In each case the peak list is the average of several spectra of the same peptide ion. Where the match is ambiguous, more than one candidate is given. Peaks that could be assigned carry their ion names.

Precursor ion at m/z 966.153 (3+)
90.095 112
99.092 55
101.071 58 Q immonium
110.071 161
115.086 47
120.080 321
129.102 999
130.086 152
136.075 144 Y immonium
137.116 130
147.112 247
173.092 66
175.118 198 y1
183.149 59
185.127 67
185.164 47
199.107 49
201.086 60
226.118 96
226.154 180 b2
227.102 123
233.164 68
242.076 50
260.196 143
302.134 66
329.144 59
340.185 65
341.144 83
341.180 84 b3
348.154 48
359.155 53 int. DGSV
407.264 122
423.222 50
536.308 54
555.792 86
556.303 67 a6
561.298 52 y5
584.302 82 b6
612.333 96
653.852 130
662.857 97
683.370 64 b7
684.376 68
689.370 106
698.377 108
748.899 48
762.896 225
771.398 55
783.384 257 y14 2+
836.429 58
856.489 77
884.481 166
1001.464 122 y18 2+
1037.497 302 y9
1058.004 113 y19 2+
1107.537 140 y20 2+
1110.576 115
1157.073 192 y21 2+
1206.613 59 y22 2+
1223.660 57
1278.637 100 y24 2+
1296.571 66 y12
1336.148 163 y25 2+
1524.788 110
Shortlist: {"PKDGSVVVLGYTDRIGSDAYNQGLSER": "99%"}
Monoisotopic mass: 2895.4363 Da; Matched intensity: 32%; Backbone bonds with an ion: 12 of 26; Protein's organism: Escherichia coli

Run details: The sample material stems from Escherichia coli. Ion dissociation was performed by HCD.